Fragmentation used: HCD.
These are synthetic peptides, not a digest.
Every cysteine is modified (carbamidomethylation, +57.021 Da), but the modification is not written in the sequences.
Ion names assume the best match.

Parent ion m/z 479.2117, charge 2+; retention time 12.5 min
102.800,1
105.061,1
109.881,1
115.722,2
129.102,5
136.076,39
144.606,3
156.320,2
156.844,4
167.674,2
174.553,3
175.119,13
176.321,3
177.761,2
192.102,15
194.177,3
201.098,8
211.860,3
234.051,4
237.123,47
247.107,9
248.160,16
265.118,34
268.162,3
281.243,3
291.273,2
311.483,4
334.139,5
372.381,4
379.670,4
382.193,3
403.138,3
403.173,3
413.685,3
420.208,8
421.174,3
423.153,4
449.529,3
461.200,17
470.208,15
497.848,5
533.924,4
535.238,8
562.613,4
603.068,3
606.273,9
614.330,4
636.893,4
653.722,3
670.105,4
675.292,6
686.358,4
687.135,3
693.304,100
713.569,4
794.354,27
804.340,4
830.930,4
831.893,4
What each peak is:
y2 248.160
y4 420.208
y5 535.238
y6 606.273
y7 693.304
y8 794.354
b2 265.118
y1-H2O 129.102
y7-H2O 675.292
b2-H2O 247.107
b3-H2O 334.139
a2 237.123
parent-H2O++ 470.208
imm(Y) 136.076
Plausible peptides:
1) YTSADGDTK: confident, 99%
Modifications: none
Monoisotopic mass: 956.4087 Da
Precursor mass error: +0.1 ppm
Precursor neutral mass: 956.409 Da
Residues whose order the peaks leave open: G6-D7, T8-K9